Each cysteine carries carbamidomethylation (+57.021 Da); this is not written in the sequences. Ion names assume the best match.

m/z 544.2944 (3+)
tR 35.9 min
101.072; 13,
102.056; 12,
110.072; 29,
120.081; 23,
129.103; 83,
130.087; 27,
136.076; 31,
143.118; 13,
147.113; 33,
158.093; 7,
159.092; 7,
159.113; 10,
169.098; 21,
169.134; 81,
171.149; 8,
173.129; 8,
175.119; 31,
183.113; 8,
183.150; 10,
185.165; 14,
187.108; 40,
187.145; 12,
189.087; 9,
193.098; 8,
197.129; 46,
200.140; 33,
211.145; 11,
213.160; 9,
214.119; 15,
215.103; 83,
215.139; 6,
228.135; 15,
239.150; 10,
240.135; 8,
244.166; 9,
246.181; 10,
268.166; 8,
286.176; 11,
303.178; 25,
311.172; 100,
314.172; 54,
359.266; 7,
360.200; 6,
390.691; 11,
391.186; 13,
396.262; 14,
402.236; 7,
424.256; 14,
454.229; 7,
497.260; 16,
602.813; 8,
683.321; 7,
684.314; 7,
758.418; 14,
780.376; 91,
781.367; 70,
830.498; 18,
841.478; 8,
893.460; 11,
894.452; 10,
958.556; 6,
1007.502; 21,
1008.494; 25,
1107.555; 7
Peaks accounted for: y1 +R (175.12), y2 +Q (303.18), y3 +G (360.20), y4 +H (497.26), y6 +GE (683.32), y7 +P (780.38), y7++ (390.69), y8 +L (893.46), y9 +N[Deamidated] (1008.49), y10 +V (1107.56), y11++ +P (602.81), b2 +VD (215.10), b3 +V (314.17), y1-NH3 (158.09), a2 (187.11), a3 (286.18), int LPG (268.17), imm. Q (101.07), imm. E (102.06), imm. H (110.07)
Hits:
  VDVLPVN[Deamidated]LPGEHGQR (90%)
Modified residues: deamidation on N7; Error: +8.5 ppm; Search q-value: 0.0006; Protein match: Fibronectin (FN1, Q28377); Protein positions: 939-953; Protein's organism: Equus caballus

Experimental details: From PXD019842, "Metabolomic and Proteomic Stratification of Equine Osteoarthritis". The sample originates from Equus caballus. Sample conditions: material: synovial fluid; extract: native (no depletion). Digest: trypsin. Tandem mass spectra were obtained on Q Exactive.